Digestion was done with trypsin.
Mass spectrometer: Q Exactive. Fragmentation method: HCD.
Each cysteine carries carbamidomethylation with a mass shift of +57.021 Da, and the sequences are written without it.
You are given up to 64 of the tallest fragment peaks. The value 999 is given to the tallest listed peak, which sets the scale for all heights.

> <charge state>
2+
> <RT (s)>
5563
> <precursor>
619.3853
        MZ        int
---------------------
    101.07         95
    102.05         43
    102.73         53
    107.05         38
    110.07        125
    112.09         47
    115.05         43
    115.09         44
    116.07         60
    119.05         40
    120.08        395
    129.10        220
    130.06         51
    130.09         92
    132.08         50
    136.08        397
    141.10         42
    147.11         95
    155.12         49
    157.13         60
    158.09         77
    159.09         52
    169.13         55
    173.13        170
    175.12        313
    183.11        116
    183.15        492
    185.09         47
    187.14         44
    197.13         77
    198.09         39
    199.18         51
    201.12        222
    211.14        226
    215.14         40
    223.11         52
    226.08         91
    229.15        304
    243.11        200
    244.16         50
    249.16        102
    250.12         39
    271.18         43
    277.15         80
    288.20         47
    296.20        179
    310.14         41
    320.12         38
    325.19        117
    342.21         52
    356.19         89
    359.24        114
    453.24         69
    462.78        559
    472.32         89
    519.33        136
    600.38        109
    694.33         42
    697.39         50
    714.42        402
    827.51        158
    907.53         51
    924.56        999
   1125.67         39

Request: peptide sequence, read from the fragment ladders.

The precursor at m/z 619.3853, charge 2+, has a neutral mass of 1236.756 Da.

y ladder, starting at 19.018 for water plus a proton, read from the C-terminus:
y1 175.12: +156.10 = R
y2 288.20: +113.08 = L/I
y3 359.24: +71.04 = A
y4 472.32: +113.08 = L/I
y5 600.38: +128.06 = Q
y6 714.42: +114.04 = N
y7 827.51: +113.09 = L/I
y8 924.56: +97.05 = P
MH+ - last y ion: 313.20 = a stretch of undetermined residues

These steps get as far as [313.20 Da]PLNQLALR, leaving the gaps open. L is written for L/I.

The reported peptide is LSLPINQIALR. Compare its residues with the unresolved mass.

313.20 = LSL (calculated 313.200)
Total: 1236.755 Da calculated, 1236.756 Da from the precursor.

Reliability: very strong
Interpreted peaks:
mz,ion
101.07,Q immonium
112.09,R-NH3 immonium
158.09,y1-NH3
173.13,a2
175.12,y1
183.11,b2-H2O
183.15,internal-LP-CO
201.12,b2
211.14,internal-LP
243.11,internal-NQ
271.18,y2-NH3
288.20,y2
296.20,b3-H2O
325.19,internal-PIN
342.21,y3-NH3
356.19,internal-INQ
359.24,y3
453.24,internal-PINQ
462.78,y8++
472.32,y4
519.33,y9++
600.38,y5
697.39,y6-NH3
714.42,y6
827.51,y7
907.53,y8-NH3
924.56,y8